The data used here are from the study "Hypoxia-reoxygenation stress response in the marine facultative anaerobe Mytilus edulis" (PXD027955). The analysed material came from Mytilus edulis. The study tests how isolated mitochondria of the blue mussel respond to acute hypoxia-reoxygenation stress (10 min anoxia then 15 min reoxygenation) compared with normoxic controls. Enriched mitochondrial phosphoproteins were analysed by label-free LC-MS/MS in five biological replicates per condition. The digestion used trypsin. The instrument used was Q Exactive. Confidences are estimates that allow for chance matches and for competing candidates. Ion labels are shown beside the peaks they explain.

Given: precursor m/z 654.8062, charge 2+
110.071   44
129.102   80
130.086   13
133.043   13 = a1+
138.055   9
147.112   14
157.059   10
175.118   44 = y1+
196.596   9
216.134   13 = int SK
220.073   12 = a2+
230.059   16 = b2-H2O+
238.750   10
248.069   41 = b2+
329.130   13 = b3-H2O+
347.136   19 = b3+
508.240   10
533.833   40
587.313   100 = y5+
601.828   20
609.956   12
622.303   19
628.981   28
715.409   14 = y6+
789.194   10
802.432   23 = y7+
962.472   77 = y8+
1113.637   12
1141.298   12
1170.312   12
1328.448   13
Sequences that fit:
1. C(cam)SVC(cam)SKPVTDR: almost certain
Mods: carbamidomethylation on C1 and carbamidomethylation on C4; Formula: C51H89N17O19S2; Monoisotopic mass: 1307.5962 Da; Intensity explained: 50%; Bonds covered: 6 of 10; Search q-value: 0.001; Stretches of unproven order: C1-S2, P7-D10